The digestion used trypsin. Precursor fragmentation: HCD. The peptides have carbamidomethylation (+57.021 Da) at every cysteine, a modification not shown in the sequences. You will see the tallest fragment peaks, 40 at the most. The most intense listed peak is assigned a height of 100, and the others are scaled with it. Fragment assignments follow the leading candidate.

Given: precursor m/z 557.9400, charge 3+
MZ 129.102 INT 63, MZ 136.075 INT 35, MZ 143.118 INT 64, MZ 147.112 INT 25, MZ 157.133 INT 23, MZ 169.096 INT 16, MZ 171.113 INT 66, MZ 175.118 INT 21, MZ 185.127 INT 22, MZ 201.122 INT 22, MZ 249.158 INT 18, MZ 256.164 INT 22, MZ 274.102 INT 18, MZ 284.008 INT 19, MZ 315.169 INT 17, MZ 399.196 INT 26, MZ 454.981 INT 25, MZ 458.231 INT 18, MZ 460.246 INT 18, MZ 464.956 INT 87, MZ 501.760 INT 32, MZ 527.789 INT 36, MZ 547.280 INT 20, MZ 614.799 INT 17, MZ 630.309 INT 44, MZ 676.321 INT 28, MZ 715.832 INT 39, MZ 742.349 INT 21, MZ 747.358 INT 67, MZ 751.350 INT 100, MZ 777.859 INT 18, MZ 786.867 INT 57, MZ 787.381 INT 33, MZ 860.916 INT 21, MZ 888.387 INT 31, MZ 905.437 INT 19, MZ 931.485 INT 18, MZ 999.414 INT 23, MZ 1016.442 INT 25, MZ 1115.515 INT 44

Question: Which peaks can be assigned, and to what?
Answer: 129.10 -> y1-H2O, 143.12 -> a2, 147.11 -> y1, 171.11 -> b2, 274.10 -> internal ASN(+0.98), 399.20 -> y3, 614.80 -> y10++, 715.83 -> y12++, 742.35 -> y13-H2O++, 751.35 -> y13++, 777.86 -> y14-H2O++, 786.87 -> y14++, 888.39 -> y7, 999.41 -> y8-NH3, 1016.44 -> y8, 1115.52 -> y9

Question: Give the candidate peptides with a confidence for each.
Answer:
1) VAASN(+0.98)IVQMKDDHDK	0.99

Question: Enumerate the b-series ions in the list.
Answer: b2.

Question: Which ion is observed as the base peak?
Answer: Peak m/z 751.350 -> y13++: the last 13 residues (ASNIVQMKDDHDK), charge 2+.

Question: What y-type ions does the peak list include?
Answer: y1, y3, y7, y8, y9, y10, y12, y13 and y14.

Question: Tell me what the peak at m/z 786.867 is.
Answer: m/z: 786.867 | Ion: y14++ | Description: the last 14 residues (AASNIVQMKDDHDK), charge 2+